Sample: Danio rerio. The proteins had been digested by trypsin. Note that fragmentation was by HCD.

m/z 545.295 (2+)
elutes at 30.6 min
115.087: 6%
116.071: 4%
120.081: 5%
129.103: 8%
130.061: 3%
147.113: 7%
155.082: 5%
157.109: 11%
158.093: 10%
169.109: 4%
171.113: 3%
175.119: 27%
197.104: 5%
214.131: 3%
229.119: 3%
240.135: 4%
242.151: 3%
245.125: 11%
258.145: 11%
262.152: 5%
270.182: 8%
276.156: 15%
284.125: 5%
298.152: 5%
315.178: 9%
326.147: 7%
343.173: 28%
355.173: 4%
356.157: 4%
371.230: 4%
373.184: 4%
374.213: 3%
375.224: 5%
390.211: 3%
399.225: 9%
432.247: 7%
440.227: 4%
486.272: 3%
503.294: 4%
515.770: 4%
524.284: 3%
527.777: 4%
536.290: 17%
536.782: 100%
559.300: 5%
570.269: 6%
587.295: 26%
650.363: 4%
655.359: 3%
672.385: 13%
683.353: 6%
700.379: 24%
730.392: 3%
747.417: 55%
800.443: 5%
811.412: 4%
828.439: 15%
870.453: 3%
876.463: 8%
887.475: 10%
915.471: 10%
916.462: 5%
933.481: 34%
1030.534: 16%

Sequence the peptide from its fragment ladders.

For the precursor at m/z 545.295 in charge state 2+, the neutral mass is 1088.575 Da.

y ions, from the C-terminus, starting at water plus a proton (19.018):
y1 175.119: +156.101 = R
y2 262.152: +87.033 = S
y3 390.211: +128.059 = Q
y4 503.294: +113.083 = L/I
y5 650.363: +147.069 = F
y6 747.417: +97.054 = P
y7 876.463: +129.046 = E
y8 933.481: +57.018 = G
From the end of the y ladder to the whole peptide (MH+): 156.10 = R

In the b series, reading runs from the N-terminus and begins at a proton (1.007):
b2 214.131: +213.124 = possibly G + R, or N + V
b3 343.173: +129.042 = E
b4 440.227: +97.054 = P
b5 587.295: +147.068 = F
b6 700.379: +113.084 = L/I
b7 828.439: +128.060 = Q
b8 915.471: +87.032 = S
From the final b ion to the whole peptide (MH+ minus water): 156.10 = R

matched_peptide = RGEPFLQSR; calculated_mass = 1088.573 Da. The mass differences alone cannot distinguish L from I.

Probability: 0.99
Annotation: y1 (175.119); y2 (262.152); y3 (390.211); y4 (503.294); y5 (650.363); y6 (747.417); y6^2+ (374.213); y7 (876.463); y8 (933.481); b2 (214.131); b3 (343.173); b4 (440.227); b5 (587.295); b6 (700.379); b7 (828.439); b8 (915.471); y1-H2O (157.109); y1-NH3 (158.093); y2-NH3 (245.125); y3-NH3 (373.184); y4-NH3 (486.272); y6-NH3 (730.392); y8-NH3 (916.462); b2-NH3 (197.104); b3-NH3 (326.147); b5-NH3 (570.269); b6-NH3 (683.353); b7-NH3 (811.412); a3 (315.178); a5 (559.300); a6 (672.385); a7 (800.443); a8 (887.475); p-H2O^2+ (536.290); p-NH3^2+ (536.782); internal LQ (242.151); internal GEP (284.125); F immonium (120.081)